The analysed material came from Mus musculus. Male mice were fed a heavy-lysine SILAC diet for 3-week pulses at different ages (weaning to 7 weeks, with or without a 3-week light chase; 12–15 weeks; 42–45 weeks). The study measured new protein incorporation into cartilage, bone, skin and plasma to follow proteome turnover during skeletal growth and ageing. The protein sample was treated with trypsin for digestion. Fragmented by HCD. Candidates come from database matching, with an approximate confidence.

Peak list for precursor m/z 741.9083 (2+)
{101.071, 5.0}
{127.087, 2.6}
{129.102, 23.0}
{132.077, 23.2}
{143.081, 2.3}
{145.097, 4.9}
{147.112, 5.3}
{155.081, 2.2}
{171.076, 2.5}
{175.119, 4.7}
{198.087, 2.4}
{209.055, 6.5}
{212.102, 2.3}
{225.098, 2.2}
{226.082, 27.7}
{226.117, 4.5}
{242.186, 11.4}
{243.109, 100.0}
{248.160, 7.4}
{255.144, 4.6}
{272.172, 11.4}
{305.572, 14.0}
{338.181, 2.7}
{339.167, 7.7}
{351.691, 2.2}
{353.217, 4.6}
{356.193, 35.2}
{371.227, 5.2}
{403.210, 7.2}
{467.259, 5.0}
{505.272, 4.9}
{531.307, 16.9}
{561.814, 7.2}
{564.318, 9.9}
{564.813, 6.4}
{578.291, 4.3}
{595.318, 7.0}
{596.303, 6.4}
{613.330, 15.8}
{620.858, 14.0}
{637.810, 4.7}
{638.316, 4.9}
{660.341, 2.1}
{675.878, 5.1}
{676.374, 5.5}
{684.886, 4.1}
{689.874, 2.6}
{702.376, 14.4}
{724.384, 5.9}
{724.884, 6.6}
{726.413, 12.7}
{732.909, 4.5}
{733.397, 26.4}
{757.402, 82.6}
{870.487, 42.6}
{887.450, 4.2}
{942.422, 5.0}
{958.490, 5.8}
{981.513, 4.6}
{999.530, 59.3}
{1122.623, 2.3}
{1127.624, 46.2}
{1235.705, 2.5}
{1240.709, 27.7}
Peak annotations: 175.119 y(1) +R, 272.172 y(2) +P, 403.210 y(3) +M, 531.307 y(4) +K, 757.402 y(6) +PE, 870.487 y(7) +L, 999.530 y(8) +E, 1127.624 y(9) +K, 564.318 y(9)^2, 1240.709 y(10) +L, 620.858 y(10)^2, 684.886 y(11)^2 +Q, 243.109 b(2) +NQ, 356.193 b(3) +L, 613.330 b(5) +KE, 726.413 b(6) +L, 255.144 y(2)-NH3, 981.513 y(8)-H2O, 675.878 y(11)-H2O^2, 676.374 y(11)-NH3^2, 225.098 b(2)-H2O, 226.082 b(2)-NH3, 338.181 b(3)-H2O, 339.167 b(3)-NH3, 467.259 b(4)-NH3, 595.318 b(5)-H2O, 596.303 b(5)-NH3, 732.909 precursor-H2O^2, 733.397 precursor-NH3^2, 242.186 internal LK, 353.217 internal LKE-H2O, 371.227 internal LKE, 101.071 imm. Q
Best hit: NQLKELPEKMPR, probability 99%
Mods: none | Molecular formula: C64H111N19O19S | Monoisotopic mass: 1481.8024 Da | Precursor mass error: -0.3 ppm | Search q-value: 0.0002 | Protein: Decorin (Dcn, P28654) | Organism: Mus musculus